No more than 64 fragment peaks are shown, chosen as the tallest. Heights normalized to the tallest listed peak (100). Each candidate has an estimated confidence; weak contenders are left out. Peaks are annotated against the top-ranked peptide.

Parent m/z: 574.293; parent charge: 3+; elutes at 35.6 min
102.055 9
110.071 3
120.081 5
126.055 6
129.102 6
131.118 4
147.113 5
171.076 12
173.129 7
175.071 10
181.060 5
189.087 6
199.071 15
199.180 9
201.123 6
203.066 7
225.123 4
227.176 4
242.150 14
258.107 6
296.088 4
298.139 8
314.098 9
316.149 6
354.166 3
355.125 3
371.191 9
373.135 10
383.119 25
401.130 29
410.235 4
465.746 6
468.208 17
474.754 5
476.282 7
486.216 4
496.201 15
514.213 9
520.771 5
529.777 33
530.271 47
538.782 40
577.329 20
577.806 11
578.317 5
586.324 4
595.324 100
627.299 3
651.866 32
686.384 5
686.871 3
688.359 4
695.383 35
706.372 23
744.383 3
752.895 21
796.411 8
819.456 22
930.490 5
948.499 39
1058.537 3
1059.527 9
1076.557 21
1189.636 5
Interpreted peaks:
mz,ion
595.324,y10 2+
530.271,y9-NH3 2+
538.782,y9 2+
948.499,y8
695.383,y12 2+
529.777,y9-H2O 2+
651.866,y11 2+
401.130,b4-H2O
706.372,y6
819.456,y7
752.895,y13 2+
1076.557,y9
577.329,y5
199.071,b2-H2O
242.150,internal IQ
175.071,internal SD-CO
314.098,b3-H2O
199.180,internal LI-CO
371.191,internal IQE
514.213,b5-H2O
1059.527,y9-NH3
102.055,a1
796.411,y14 2+
298.139,internal DSL-H2O
476.282,y4
203.066,internal SD
173.129,internal SL-CO
129.102,y1-H2O
189.087,a2
258.107,internal QE
316.149,internal DSL
201.123,internal SL
465.746,y8-H2O 2+
147.113,y1
474.754,y8 2+
1189.636,y10
930.490,y8-H2O
688.359,y6-H2O
227.176,internal LI
410.235,y7 2+
586.324,y10-H2O 2+
686.871,y12-NH3 2+
744.383,y13-NH3 2+
627.299,b6-H2O
1058.537,y9-H2O
Proposed peptides:
1. ESDSLIQELETSNKK (0.99)
Modified residues: none | Chemical formula: C71H121N19O30 | Cleavages seen: 12 of 14 | Stretches of unproven order: S12-K14

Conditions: Conditions of this sample: run type: standard; material: synthetic tryptic peptide pool. Instrument and fragmentation method: Orbitrap Fusion ETD, HCD. Material: synthetic peptides.